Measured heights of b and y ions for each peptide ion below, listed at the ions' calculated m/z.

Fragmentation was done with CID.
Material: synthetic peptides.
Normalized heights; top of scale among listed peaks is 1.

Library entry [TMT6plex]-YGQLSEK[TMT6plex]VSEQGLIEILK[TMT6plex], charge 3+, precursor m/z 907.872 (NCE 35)
<pre>
Mz 1457.878 Int 0.05 (y11)
Mz 1363.799 Int 0.03 (b8)
Mz 1358.809 Int 0.21 (y10)
Mz 1271.777 Int 0.10 (y9)
Mz 1173.670 Int 0.33 (b17^2+)
Mz 1165.191 Int 0.33 (y17^2+)
Mz 1142.735 Int 0.26 (y8)
Mz 1136.680 Int 0.05 (y16^2+)
Mz 1117.128 Int 0.54 (b16^2+)
Mz 1072.651 Int 0.15 (y15^2+)
Mz 1060.586 Int 1.00 (b15^2+)
Mz 1016.109 Int 0.23 (y14^2+)
Mz 1014.676 Int 0.33 (y7)
Mz 996.064 Int 0.77 (b14^2+)
Mz 972.593 Int 0.08 (y13^2+)
Mz 957.655 Int 0.15 (y6)
Mz 939.522 Int 0.92 (b13^2+)
Mz 882.980 Int 0.67 (b12^2+)
Mz 854.470 Int 0.72 (b11^2+)
Mz 844.570 Int 0.56 (y5)
Mz 790.440 Int 0.62 (b10^2+)
Mz 778.430 Int 0.15 (b5)
Mz 731.486 Int 0.49 (y4)
Mz 729.442 Int 0.05 (y11^2+)
Mz 725.919 Int 0.18 (b9^2+)
Mz 691.398 Int 0.23 (b4)
Mz 682.403 Int 0.46 (b8^2+)
Mz 679.908 Int 0.28 (y10^2+)
Mz 636.392 Int 0.03 (y9^2+)
Mz 632.869 Int 0.18 (b7^2+)
Mz 602.444 Int 0.41 (y3)
Mz 578.314 Int 0.13 (b3)
Mz 507.842 Int 0.08 (y7^2+)
Mz 489.360 Int 0.38 (y2)
Mz 450.255 Int 0.03 (b2)
Mz 393.234 Int 0.03 (b1)
Mz 376.276 Int 0.64 (y1)
</pre>

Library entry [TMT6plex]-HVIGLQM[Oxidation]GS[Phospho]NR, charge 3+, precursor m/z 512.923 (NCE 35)
<pre>
Mz 958.381 Int 0.04 (y8)
Mz 877.546 Int 0.02 (b6)
Mz 788.276 Int 0.01 (y6)
Mz 749.487 Int 0.10 (b5)
Mz 681.826 Int 0.03 (b10^2+)
Mz 660.217 Int 0.12 (y5)
Mz 636.403 Int 0.13 (b4)
Mz 585.771 Int 0.02 (y10^2+)
Mz 579.382 Int 0.13 (b3)
Mz 541.305 Int 0.03 (b8^2+)
Mz 536.236 Int 0.03 (y9^2+)
Mz 479.694 Int 1.00 (y8^2+)
Mz 466.298 Int 0.13 (b2)
Mz 456.160 Int 0.02 (y3)
Mz 451.184 Int 0.06 (y7^2+)
Mz 439.276 Int 0.25 (b6^2+)
Mz 394.641 Int 0.06 (y6^2+)
Mz 375.247 Int 0.11 (b5^2+)
Mz 367.229 Int 0.05 (b1)
Mz 330.612 Int 0.02 (y5^2+)
Mz 318.705 Int 0.14 (b4^2+)
Mz 290.194 Int 0.04 (b3^2+)
Mz 289.162 Int 0.04 (y2)
Mz 175.119 Int 0.05 (y1)
</pre>

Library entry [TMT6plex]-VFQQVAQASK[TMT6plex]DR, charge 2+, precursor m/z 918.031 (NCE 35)
<pre>
Mz 1660.942 Int 0.55 (b11)
Mz 1545.915 Int 0.02 (b10)
Mz 1506.823 Int 0.39 (y11)
Mz 1359.754 Int 0.15 (y10)
Mz 1231.696 Int 0.20 (y9)
Mz 1188.657 Int 0.04 (b9)
Mz 1103.637 Int 0.31 (y8)
Mz 1101.625 Int 0.15 (b8)
Mz 1030.588 Int 0.22 (b7)
Mz 1004.569 Int 0.49 (y7)
Mz 933.531 Int 0.12 (y6)
Mz 902.530 Int 0.21 (b6)
Mz 831.493 Int 0.98 (b5)
Mz 830.975 Int 1.00 (b11^2+)
Mz 805.473 Int 0.20 (y5)
Mz 773.461 Int 0.09 (b10^2+)
Mz 753.915 Int 0.21 (y11^2+)
Mz 734.436 Int 0.18 (y4)
Mz 732.424 Int 0.47 (b4)
Mz 647.404 Int 0.05 (y3)
Mz 616.351 Int 0.02 (y9^2+)
Mz 604.366 Int 0.27 (b3)
Mz 476.307 Int 0.20 (b2)
Mz 329.239 Int 0.21 (b1)
Mz 290.146 Int 0.01 (y2)
</pre>

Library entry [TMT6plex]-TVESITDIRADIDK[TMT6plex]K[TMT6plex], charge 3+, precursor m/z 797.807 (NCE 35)
<pre>
Mz 1147.709 Int 0.01 (y6)
Mz 1088.604 Int 0.01 (b8)
Mz 1076.672 Int 0.01 (y5)
Mz 1031.101 Int 0.02 (y14^2+)
Mz 1008.573 Int 0.01 (b14^2+)
Mz 981.567 Int 0.03 (y13^2+)
Mz 975.520 Int 0.41 (b7)
Mz 961.645 Int 0.06 (y4)
Mz 917.046 Int 0.04 (y12^2+)
Mz 860.493 Int 0.01 (b6)
Mz 829.944 Int 0.18 (b13^2+)
Mz 772.430 Int 0.02 (b12^2+)
Mz 766.464 Int 0.07 (y9^2+)
Mz 759.445 Int 0.02 (b5)
Mz 733.534 Int 0.21 (y2)
Mz 715.888 Int 0.10 (b11^2+)
Mz 708.951 Int 1.00 (y8^2+)
Mz 652.409 Int 0.01 (y7^2+)
Mz 646.361 Int 0.02 (b4)
Mz 622.856 Int 0.01 (b9^2+)
Mz 559.329 Int 0.03 (b3)
Mz 481.326 Int 0.02 (y4^2+)
Mz 430.286 Int 0.02 (b2)
Mz 376.276 Int 0.04 (y1)
Mz 367.270 Int 0.02 (y2^2+)
Mz 331.218 Int 0.01 (b1)
</pre>

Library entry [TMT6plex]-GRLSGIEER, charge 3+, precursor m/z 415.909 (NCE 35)
<pre>
Mz 803.426 Int 0.02 (y7)
Mz 690.342 Int 0.03 (y6)
Mz 603.310 Int 0.07 (y5)
Mz 546.288 Int 0.16 (y4)
Mz 536.303 Int 1.00 (b8^2+)
Mz 471.782 Int 0.95 (b7^2+)
Mz 443.293 Int 0.02 (b2)
Mz 433.204 Int 0.11 (y3)
Mz 407.261 Int 0.15 (b6^2+)
Mz 402.217 Int 0.06 (y7^2+)
Mz 350.719 Int 0.06 (b5^2+)
Mz 345.674 Int 0.03 (y6^2+)
Mz 322.208 Int 0.02 (b4^2+)
Mz 304.162 Int 0.33 (y2)
Mz 302.158 Int 0.02 (y5^2+)
Mz 287.192 Int 0.04 (b1)
Mz 278.692 Int 0.01 (b3^2+)
Mz 273.648 Int 0.01 (y4^2+)
Mz 222.150 Int 0.06 (b2^2+)
Mz 175.119 Int 0.29 (y1)
</pre>

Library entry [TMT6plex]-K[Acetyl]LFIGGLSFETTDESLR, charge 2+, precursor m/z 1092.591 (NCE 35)
<pre>
Mz 1809.947 Int 0.04 (b14)
Mz 1784.906 Int 0.10 (y16)
Mz 1680.905 Int 0.15 (b13)
Mz 1671.822 Int 0.17 (y15)
Mz 1565.878 Int 0.01 (b12)
Mz 1524.754 Int 0.24 (y14)
Mz 1464.830 Int 0.03 (b11)
Mz 1411.670 Int 0.72 (y13)
Mz 1363.782 Int 0.16 (b10)
Mz 1354.649 Int 0.18 (y12)
Mz 1297.627 Int 0.08 (y11)
Mz 1234.740 Int 0.05 (b9)
Mz 1184.543 Int 0.28 (y10)
Mz 1097.511 Int 0.05 (y9)
Mz 1000.639 Int 0.32 (b7)
Mz 950.443 Int 0.11 (y8)
Mz 948.993 Int 0.01 (b15^2+)
Mz 905.477 Int 0.02 (b14^2+)
Mz 887.555 Int 0.25 (b6)
Mz 840.956 Int 0.02 (b13^2+)
Mz 830.534 Int 0.25 (b5)
Mz 821.400 Int 0.32 (y7)
Mz 773.512 Int 0.65 (b4)
Mz 720.352 Int 0.05 (y6)
Mz 660.428 Int 1.00 (b3)
Mz 619.305 Int 0.07 (y5)
Mz 617.873 Int 0.01 (b9^2+)
Mz 513.360 Int 0.69 (b2)
Mz 504.278 Int 0.61 (y4)
Mz 400.276 Int 0.68 (b1)
Mz 375.235 Int 0.12 (y3)
</pre>

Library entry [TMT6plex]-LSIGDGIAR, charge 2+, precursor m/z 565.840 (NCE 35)
<pre>
Mz 956.561 Int 0.19 (b8)
Mz 885.524 Int 0.14 (b7)
Mz 788.426 Int 0.22 (y8)
Mz 772.440 Int 0.16 (b6)
Mz 715.419 Int 1.00 (b5)
Mz 701.394 Int 0.05 (y7)
Mz 600.392 Int 0.03 (b4)
Mz 588.310 Int 0.06 (y6)
Mz 543.370 Int 0.17 (b3)
Mz 531.289 Int 0.02 (y5)
Mz 430.286 Int 0.08 (b2)
Mz 416.262 Int 0.99 (y4)
Mz 359.240 Int 0.05 (y3)
Mz 343.254 Int 0.12 (b1)
Mz 175.119 Int 0.10 (y1)
</pre>

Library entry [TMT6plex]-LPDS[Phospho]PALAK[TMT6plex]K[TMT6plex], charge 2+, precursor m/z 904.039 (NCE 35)
<pre>
Mz 1464.823 Int 0.11 (y9)
Mz 1431.801 Int 0.03 (b9)
Mz 1367.770 Int 0.11 (y8)
Mz 1252.743 Int 0.24 (y7)
Mz 1085.745 Int 1.00 (y6)
Mz 1074.543 Int 0.04 (b8)
Mz 1003.506 Int 0.06 (b7)
Mz 988.692 Int 0.05 (y5)
Mz 917.655 Int 0.08 (y4)
Mz 890.422 Int 0.02 (b6)
Mz 804.571 Int 0.15 (y3)
Mz 733.534 Int 0.19 (y2)
Mz 732.915 Int 0.17 (y9^2+)
Mz 722.332 Int 0.02 (b4)
Mz 716.404 Int 0.11 (b9^2+)
Mz 684.389 Int 0.50 (y8^2+)
Mz 626.875 Int 0.07 (y7^2+)
Mz 555.334 Int 0.55 (b3)
Mz 543.376 Int 0.12 (y6^2+)
Mz 494.850 Int 0.01 (y5^2+)
Mz 440.307 Int 0.01 (b2)
Mz 376.276 Int 0.05 (y1)
Mz 343.254 Int 0.25 (b1)
</pre>

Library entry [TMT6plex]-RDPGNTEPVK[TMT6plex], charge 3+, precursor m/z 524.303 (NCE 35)
<pre>
Mz 1070.604 Int 0.09 (y8)
Mz 999.506 Int 0.06 (b7)
Mz 916.530 Int 0.01 (y6)
Mz 870.463 Int 0.02 (b6)
Mz 802.487 Int 0.04 (y5)
Mz 769.415 Int 0.02 (b5)
Mz 701.440 Int 0.06 (y4)
Mz 655.372 Int 0.04 (b4)
Mz 598.351 Int 0.05 (b3)
Mz 572.397 Int 1.00 (y3)
Mz 548.783 Int 0.05 (b8^2+)
Mz 535.806 Int 0.10 (y8^2+)
Mz 501.298 Int 0.40 (b2)
Mz 500.256 Int 0.97 (b7^2+)
Mz 487.279 Int 0.11 (y7^2+)
Mz 475.344 Int 0.14 (y2)
Mz 458.769 Int 0.02 (y6^2+)
Mz 435.735 Int 0.11 (b6^2+)
Mz 401.747 Int 0.02 (y5^2+)
Mz 386.271 Int 0.05 (b1)
Mz 385.211 Int 0.07 (b5^2+)
Mz 376.276 Int 0.31 (y1)
Mz 328.190 Int 0.04 (b4^2+)
Mz 299.679 Int 0.01 (b3^2+)
Mz 286.702 Int 0.16 (y3^2+)
Mz 251.153 Int 0.22 (b2^2+)
Mz 193.639 Int 0.03 (b1^2+)
</pre>

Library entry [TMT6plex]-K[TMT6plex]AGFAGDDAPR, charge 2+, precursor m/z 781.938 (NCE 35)
<pre>
Mz 1388.757 Int 0.04 (b10)
Mz 1291.705 Int 0.10 (b9)
Mz 1220.668 Int 1.00 (b8)
Mz 1105.641 Int 0.81 (b7)
Mz 990.614 Int 0.03 (b6)
Mz 976.448 Int 0.17 (y10)
Mz 933.592 Int 0.07 (b5)
Mz 905.411 Int 0.08 (y9)
Mz 862.555 Int 0.08 (b4)
Mz 848.390 Int 0.02 (y8)
Mz 715.487 Int 0.05 (b3)
Mz 701.321 Int 0.04 (y7)
Mz 694.882 Int 0.07 (b10^2+)
Mz 658.465 Int 0.06 (b2)
Mz 646.356 Int 0.12 (b9^2+)
Mz 630.284 Int 0.05 (y6)
Mz 610.837 Int 0.29 (b8^2+)
Mz 587.428 Int 0.20 (b1)
Mz 573.263 Int 0.02 (y5)
Mz 553.324 Int 0.10 (b7^2+)
Mz 467.300 Int 0.01 (b5^2+)
Mz 458.236 Int 0.46 (y4)
Mz 343.209 Int 0.60 (y3)
Mz 272.172 Int 0.03 (y2)
</pre>

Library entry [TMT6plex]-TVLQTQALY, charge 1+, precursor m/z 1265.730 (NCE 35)
<pre>
Mz 1084.656 Int 1.00 (b8)
Mz 971.572 Int 0.87 (b7)
Mz 900.535 Int 0.43 (b6)
Mz 772.477 Int 0.16 (b5)
Mz 671.429 Int 0.24 (b4)
Mz 543.370 Int 0.12 (b3)
Mz 430.286 Int 0.07 (b2)
</pre>